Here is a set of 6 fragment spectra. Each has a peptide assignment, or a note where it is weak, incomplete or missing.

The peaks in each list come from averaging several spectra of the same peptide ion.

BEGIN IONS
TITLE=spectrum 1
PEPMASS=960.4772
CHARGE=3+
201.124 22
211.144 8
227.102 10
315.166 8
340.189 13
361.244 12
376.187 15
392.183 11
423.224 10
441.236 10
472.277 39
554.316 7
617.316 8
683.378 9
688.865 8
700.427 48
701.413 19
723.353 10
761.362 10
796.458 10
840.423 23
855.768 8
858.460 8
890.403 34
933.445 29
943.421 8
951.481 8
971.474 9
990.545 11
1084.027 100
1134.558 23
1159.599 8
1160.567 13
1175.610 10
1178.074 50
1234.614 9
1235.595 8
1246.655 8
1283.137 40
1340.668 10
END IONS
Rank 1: SLNPLSTPQFDSTDETPASYNLAVRR
Assignment confidence: 0.90
Labelled peaks:
mz,ion
1084.027,y19++
1178.074,y21++
1283.137,y23++
840.423,y15++
1134.558,y20++
201.124,b2+
971.474,y17++
1234.614,y22++
855.768,y23+++
688.865,y12++
315.166,b3+
211.144,int. PL

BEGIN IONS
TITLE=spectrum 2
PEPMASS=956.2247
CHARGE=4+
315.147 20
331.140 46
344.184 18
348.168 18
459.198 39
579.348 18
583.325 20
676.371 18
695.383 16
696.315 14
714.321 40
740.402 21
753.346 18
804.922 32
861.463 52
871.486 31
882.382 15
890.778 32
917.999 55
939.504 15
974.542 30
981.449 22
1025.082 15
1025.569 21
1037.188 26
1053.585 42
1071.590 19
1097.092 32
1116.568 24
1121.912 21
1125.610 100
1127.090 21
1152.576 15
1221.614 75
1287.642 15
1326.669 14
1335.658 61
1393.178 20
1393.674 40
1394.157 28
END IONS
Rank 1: SGWQPGTPLLDP(+15.99)M(+15.99)C(+57.02)GSGTLLIEAAMLATDRAPGLHR
Assignment confidence: 0.90
Labelled peaks:
mz,ion
1125.610,y22++
1335.658,y25++
917.999,y17++
861.463,y16++
331.140,b3+
1053.585,y20++
1393.674,y26++ 13C
714.321,b7+
459.198,b4+
890.778,y25+++
804.922,y15++
1097.092,y21++
974.542,y18++
1394.157,y26++ 13C2
1121.912,y32+++
740.402,y14++
1025.569,y19++ 13C
1393.178,y26++
315.147,int. WQ
579.348,y5+
1025.082,y19++
1152.576,b11+
696.315,b7-H2O+
1326.669,y25-H2O++

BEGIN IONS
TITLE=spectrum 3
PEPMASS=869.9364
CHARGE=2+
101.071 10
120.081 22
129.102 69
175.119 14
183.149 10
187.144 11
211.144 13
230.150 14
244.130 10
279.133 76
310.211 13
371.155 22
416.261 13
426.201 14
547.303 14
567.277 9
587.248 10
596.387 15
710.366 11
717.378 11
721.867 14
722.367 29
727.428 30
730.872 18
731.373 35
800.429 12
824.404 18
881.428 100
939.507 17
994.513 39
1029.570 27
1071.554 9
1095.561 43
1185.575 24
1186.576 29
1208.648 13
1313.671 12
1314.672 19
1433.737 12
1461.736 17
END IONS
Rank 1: RGVLAVMPDMDKFPY
Assignment confidence: 0.90
Labelled peaks:
mz,ion
279.133,y2+
727.428,b7+
1186.576,b11+ 13C
1185.575,b11+
120.081,imm F
1314.672,b12+ 13C
730.872,b13++
939.507,b9+
596.387,b6+
721.867,b13-H2O++
426.201,y3+
1313.671,b12+
587.248,int. PDMDK

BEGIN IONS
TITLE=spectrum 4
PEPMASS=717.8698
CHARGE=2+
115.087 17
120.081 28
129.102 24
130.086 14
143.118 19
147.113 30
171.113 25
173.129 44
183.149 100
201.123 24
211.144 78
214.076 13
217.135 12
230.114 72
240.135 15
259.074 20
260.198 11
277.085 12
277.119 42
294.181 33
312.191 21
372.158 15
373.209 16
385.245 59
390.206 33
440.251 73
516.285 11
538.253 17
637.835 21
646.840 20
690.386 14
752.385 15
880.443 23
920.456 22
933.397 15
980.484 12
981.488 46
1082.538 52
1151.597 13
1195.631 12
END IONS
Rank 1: SLSNLSSEELDIK
Assignment confidence: 0.90
Labelled peaks:
mz,ion
173.129,a2+
147.113,y1+
201.123,b2+
129.102,y1-H2O+
920.456,y8+
130.086,y1-NH3+
260.198,y2+

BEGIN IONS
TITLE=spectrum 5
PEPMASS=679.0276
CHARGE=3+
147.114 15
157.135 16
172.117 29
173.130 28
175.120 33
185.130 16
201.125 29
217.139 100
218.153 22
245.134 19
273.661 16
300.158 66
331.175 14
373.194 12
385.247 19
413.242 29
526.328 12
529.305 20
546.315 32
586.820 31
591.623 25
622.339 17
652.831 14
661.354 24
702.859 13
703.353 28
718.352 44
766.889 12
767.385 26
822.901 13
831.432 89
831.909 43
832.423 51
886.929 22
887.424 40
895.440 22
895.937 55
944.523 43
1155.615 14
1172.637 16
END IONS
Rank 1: SLIM(+15.99)QYKPTHAAVVFDAK
Assignment confidence: 0.60
Next best: something else (0.40)
Labelled peaks:
mz,ion
201.125,b2+
173.130,a2+
661.354,y6-NH3+
218.153,y2+
147.114,y1+
331.175,y6-NH3++
1155.615,y11+

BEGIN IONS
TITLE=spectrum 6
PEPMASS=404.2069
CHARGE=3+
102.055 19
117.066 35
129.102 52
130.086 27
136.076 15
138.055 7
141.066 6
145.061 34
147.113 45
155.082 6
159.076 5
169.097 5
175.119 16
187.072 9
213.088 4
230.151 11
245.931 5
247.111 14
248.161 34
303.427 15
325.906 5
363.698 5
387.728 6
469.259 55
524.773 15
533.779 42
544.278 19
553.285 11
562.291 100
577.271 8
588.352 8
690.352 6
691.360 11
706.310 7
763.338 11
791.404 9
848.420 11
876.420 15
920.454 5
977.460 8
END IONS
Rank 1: SGEYREQITK
Assignment confidence: 0.99
Labelled peaks:
mz,ion
562.291,y9++
469.259,y7++
129.102,y1-H2O+
147.113,y1+
533.779,y8++
117.066,a2+
248.161,y2+
145.061,b2+
130.086,y1-NH3+
102.055,imm E
136.076,imm Y
524.773,y8-H2O++
553.285,y9-H2O++
230.151,y2-H2O+
187.072,int. GE
577.271,int. YREQ
387.728,y6++
159.076,int. GE-CO

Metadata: Organism(s): Escherichia coli. Peptides were fragmented with HCD.